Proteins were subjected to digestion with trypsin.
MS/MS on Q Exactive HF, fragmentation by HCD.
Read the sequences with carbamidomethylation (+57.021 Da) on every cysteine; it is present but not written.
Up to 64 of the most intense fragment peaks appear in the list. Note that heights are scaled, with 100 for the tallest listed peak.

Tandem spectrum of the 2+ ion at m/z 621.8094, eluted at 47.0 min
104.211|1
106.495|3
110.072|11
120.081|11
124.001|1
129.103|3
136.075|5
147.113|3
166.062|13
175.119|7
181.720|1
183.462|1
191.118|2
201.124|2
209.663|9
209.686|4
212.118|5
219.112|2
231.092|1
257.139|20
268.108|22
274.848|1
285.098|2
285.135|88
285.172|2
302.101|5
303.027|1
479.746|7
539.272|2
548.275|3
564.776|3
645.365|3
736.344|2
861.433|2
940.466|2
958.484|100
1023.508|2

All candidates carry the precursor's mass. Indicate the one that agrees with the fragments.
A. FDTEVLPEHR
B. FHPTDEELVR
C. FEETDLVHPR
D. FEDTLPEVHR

The answer is B, FHPTDEELVR. How many b and y ions does each candidate match? 2 for A, 6 for B, 2 for C and 2 for D.

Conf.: 99%
Peak assignments:
mz,ion
175.119,y1
861.433,y7
958.484,y8
479.746,y8++
548.275,y9++
285.135,b2
940.466,y8-H2O
539.272,y9-H2O++
257.139,a2
110.072,imm. H
120.081,imm. F